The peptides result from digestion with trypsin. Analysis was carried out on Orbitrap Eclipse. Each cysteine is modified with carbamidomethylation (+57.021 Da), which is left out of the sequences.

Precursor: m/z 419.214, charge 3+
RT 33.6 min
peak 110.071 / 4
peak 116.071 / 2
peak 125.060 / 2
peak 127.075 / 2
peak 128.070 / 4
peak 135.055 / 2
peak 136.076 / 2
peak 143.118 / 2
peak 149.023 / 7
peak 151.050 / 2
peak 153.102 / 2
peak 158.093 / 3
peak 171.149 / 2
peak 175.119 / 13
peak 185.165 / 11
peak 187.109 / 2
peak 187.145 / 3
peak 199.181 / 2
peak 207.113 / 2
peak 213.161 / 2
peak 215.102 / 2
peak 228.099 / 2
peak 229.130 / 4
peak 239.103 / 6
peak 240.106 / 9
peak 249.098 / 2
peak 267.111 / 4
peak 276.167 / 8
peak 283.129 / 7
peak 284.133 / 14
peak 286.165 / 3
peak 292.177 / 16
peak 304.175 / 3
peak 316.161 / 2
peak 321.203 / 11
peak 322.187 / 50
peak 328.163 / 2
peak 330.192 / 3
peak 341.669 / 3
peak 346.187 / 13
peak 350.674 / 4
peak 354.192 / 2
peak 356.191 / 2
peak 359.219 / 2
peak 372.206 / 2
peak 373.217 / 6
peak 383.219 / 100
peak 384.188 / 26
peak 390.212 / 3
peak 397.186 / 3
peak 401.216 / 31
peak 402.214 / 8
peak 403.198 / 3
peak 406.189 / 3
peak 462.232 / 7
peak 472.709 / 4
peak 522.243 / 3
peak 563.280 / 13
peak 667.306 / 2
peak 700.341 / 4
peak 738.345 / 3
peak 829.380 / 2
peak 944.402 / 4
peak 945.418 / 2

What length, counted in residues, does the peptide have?
It has 11 residues.

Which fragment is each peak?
{"175.119": "y(1)", "276.167": "y(2)", "462.232": "y(4)", "563.280": "y(5)", "700.341": "y(6)", "350.674": "y(6)++", "829.380": "y(7)", "944.402": "y(8)", "472.709": "y(8)++", "522.243": "y(9)++", "213.161": "b(2)", "158.093": "y(1)-NH3", "341.669": "y(6)-H2O++", "406.189": "y(7)-H2O++", "185.165": "a(2)", "110.071": "immonium H"}

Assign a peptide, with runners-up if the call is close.
LVVDEHTGETR (0.99)